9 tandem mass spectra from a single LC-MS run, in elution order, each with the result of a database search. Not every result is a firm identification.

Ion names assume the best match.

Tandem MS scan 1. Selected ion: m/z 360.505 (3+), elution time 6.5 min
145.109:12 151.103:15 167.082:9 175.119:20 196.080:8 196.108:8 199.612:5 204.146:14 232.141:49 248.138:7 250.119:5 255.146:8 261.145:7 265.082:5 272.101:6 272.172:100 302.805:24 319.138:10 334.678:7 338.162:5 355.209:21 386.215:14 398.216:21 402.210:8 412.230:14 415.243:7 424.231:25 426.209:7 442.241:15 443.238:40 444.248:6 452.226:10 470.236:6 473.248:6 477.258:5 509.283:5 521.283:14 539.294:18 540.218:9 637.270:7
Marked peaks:
175.119,y1 +R
272.172,y2 +P
540.218,y4 +ST(+79.97)
637.270,y5 +P
319.138,y5(2+)
232.141,b1 +(+144.10)-S
443.238,b3 +PN
255.146,y2-17
355.209,y3-98
442.241,y4-98
539.294,y5-98
426.209,b3-17
204.146,a1
415.243,a3
145.109,intact tag
444.248,b3+i
Match: (+144.10)-SPNPST(+79.97)PR (probable)

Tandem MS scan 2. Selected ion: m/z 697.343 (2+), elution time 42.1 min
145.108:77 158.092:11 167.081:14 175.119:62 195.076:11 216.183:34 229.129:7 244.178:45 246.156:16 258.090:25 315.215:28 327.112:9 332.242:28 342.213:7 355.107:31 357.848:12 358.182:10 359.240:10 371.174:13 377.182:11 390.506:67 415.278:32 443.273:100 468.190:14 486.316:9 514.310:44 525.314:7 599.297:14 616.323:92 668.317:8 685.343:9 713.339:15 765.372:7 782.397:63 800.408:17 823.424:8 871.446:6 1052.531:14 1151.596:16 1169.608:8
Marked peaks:
175.119,y1 +R
246.156,y2 +A
359.240,y3 +I
616.323,y5 +PC(+57.02)
244.178,b1 +(+144.10)-V
315.215,b2 +A
443.273,b3 +Q
514.310,b4 +A
158.092,y1-17
229.129,y2-17
342.213,y3-17
599.297,y5-17
685.343,y6-98
782.397,y7-98
1052.531,y10-98
216.183,a1
415.278,a3
486.316,a4
258.090,int PC(+57.02)
371.174,int PC(+57.02)I
145.108,intact tag
Match: (+144.10)-VAQAPS(+79.97)PC(+57.02)IAR (confident)

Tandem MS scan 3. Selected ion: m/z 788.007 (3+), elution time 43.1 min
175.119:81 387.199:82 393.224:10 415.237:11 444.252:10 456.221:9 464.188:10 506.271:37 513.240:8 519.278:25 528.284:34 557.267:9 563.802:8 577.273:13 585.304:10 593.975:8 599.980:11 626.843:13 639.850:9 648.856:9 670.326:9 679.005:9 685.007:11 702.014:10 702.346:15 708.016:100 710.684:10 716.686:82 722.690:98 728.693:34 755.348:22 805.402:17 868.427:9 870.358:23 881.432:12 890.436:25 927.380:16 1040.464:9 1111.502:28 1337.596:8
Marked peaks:
175.119,y1 +R
387.199,y3 +PD
577.273,y8(2+)
755.348,y12(2+)
456.221,y4-98
557.267,y5-98
415.237,y6-98(2+)
528.284,y8-98(2+)
563.802,y9-98(2+)
648.856,y11-98(2+)
870.358,b8-98
927.380,b9-98
464.188,b9-98(2+)
1040.464,b10-98
1111.502,b11-98
1337.596,b13-98
805.402,b14-98(2+)
Match: (+42.01)-AAS(+79.97)DTERDGLAPEK(+144.10)TS(+79.97)PDR (possible) / (+42.01)-AASDT(+79.97)ERDGLAPEK(+144.10)TS(+79.97)PDR (unlikely)
The fragments leave the site open.

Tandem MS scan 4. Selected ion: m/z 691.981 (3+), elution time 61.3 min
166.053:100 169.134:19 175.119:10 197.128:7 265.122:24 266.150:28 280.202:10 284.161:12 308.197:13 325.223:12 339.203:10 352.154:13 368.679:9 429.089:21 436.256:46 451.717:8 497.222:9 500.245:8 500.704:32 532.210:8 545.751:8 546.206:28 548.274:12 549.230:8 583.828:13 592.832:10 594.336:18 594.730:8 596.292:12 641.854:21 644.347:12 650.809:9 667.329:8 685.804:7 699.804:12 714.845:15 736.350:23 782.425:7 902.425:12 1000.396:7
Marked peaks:
166.053,y1 +M(+15.99)
265.122,y2 +V
352.154,y3 +S
548.274,y5 +PV
596.292,b4
667.329,b5 +A
546.206,b8(2+) +S(+79.97)PC(+57.02)
594.730,b9(2+) +P
699.804,b11(2+) +PL
736.350,b6-98
368.679,b6-98(2+)
497.222,b8-98(2+)
545.751,b9-98(2+)
650.809,b11-98(2+)
714.845,b12-98(2+)
169.134,int PV-28
197.128,int PV
266.150,int PVS-18
284.161,int PVS
308.197,int PPL
339.203,int PLQ
436.256,int PPLQ
Match: (+144.10)-QEGHAS(+79.97)PC(+57.02)PPLQPVSVM(+15.99) (confident)

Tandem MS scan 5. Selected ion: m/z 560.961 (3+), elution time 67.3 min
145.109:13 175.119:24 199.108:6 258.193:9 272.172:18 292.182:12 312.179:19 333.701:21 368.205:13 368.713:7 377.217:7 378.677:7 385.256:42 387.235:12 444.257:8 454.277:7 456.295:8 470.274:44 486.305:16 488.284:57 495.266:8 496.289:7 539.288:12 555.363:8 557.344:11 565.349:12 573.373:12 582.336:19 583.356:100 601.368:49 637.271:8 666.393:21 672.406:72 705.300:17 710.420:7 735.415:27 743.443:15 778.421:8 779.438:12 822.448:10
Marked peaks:
175.119,y1 +R
385.256,y3 +PI
486.305,y4 +T
583.356,y5 +P
292.182,y5(2+)
258.193,b1 +(+144.10)-I
387.235,b2 +E
488.284,b3 +T
601.368,b4 +I
672.406,b5 +A
743.443,b6 +A
565.349,y5-18
666.393,y6-98
333.701,y6-98(2+)
377.217,y7-98(2+)
470.274,b3-18
573.373,a4
199.108,int PT
145.109,intact tag
Match: (+144.10)-IETIAASST(+79.97)PTPIR (probable)

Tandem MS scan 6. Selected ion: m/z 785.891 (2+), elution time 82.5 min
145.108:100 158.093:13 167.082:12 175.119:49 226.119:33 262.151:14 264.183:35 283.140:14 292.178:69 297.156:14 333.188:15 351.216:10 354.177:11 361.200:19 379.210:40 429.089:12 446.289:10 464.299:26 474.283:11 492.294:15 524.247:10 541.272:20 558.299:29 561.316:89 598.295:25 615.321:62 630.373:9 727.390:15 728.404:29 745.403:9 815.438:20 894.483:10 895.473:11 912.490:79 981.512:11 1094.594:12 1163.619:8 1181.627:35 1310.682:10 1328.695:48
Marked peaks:
175.119,y1 +R
262.151,y2 +S
333.188,y3 +A
558.299,y5 +PQ
615.321,y6 +G
728.404,y7 +L
815.438,y8 +S
912.490,y9 +P
292.178,b1 +(+144.10)-F
379.210,b2 +S
492.294,b3 +L
158.093,y1-17
541.272,y5-17
598.295,y6-17
894.483,y9-18
981.512,y10-98
1094.594,y11-98
1181.627,y12-98
361.200,b2-18
474.283,b3-18
561.316,b4-98
745.403,b6-98
264.183,a1
351.216,a2
464.299,a3
226.119,int PQ
283.140,int GPQ
297.156,int PQA
354.177,int GPQA
145.108,intact tag
895.473,y9-18+i
Match: (+144.10)-FSLS(+79.97)PSLGPQASR (confident)

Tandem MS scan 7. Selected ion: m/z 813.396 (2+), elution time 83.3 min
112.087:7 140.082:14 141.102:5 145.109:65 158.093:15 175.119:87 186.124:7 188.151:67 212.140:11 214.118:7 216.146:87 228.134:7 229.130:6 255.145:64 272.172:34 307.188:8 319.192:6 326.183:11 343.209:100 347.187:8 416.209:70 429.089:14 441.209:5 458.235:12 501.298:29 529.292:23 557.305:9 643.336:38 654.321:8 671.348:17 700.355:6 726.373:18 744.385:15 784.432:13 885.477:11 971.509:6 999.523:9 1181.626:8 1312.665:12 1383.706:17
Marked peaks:
175.119,y1 +R
272.172,y2 +P
343.209,y3 +A
458.235,y4 +D
557.305,y5 +V
671.348,y6 +N
784.432,y7 +L
885.477,y8 +T
999.523,y9 +N
216.146,b1 +(+144.10)-A
347.187,b2 +M
158.093,y1-17
255.145,y2-17
326.183,y3-17
441.209,y4-17
654.321,y6-17
1181.626,y11-98
1312.665,y12-98
416.209,b3-98
529.292,b4-98
643.336,b5-98
744.385,b6-98
971.509,b8-98
188.151,a1
319.192,a2
186.124,int NV-28
214.118,int NV
228.134,int LN
112.087,R-17 immonium
145.109,intact tag
Match: (+144.10)-AMS(+79.97)LNTLNVDAPR (confident)

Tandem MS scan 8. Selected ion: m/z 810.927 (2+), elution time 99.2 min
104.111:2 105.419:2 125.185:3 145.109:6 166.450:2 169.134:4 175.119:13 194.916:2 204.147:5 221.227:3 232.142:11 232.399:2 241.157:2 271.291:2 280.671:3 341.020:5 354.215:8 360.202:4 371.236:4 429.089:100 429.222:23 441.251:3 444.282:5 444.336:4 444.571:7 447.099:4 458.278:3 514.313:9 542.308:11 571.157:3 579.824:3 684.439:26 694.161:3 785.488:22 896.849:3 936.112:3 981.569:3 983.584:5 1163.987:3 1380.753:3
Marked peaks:
175.119,y1 +R
371.236,y3 +PV
458.278,y4 +S
232.142,b1 +(+144.10)-S
354.215,y3-17
441.251,y4-17
204.147,a1
145.109,intact tag
Match: (+144.10)-SPVDIVT(+79.97)GGISPVR (likely) / (+144.10)-SPVDIVTGGIS(+79.97)PVR (unlikely) / (+144.10)-S(+79.97)PVDIVTGGISPVR (unlikely)
The fragments leave the site open.

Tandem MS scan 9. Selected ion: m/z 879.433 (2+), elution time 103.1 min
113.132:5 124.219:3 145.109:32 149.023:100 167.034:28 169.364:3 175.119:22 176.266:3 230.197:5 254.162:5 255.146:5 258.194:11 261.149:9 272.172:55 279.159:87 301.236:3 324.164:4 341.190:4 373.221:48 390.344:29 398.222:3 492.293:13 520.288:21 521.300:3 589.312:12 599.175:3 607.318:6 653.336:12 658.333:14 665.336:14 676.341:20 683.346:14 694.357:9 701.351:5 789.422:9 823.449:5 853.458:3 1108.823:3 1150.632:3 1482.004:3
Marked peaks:
175.119,y1 +R
272.172,y2 +P
258.194,b1 +(+144.10)-I
373.221,b2 +D
520.288,b3 +F
607.318,b4 +S
694.357,b5 +S
254.162,y2-18
255.146,y2-17
341.190,y3-98
683.346,y7-98
853.458,y9-98
589.312,b4-18
676.341,b5-18
789.422,b6-18
230.197,a1
492.293,a3
145.109,intact tag
521.300,b3+i
Match: (+144.10)-IDFSSIAVPGTSS(+79.97)PR (probable)

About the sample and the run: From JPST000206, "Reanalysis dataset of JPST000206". The material is from Homo sapiens. Quantitative phosphoproteomics comparing a metastatic clone of the colorectal cancer cell line HCT116 with its non-metastatic parent clone. IMAC phosphopeptide enrichment, iTRAQ labelling (metastatic 116/117, parent 114/115), SCX fractionation, reversed-phase LC-MS/MS on LTQ Orbitrap Velos with HCD or CID fragmentation. Sample details: strain: HCT116; material: cells; extract: IMAC phosphopeptide enrichment; itraq mix: metastatic clone (116, 117) and non-metastatic parent clone (114, 115). The proteins were cleaved with trypsin. Instrument: LTQ Orbitrap Velos.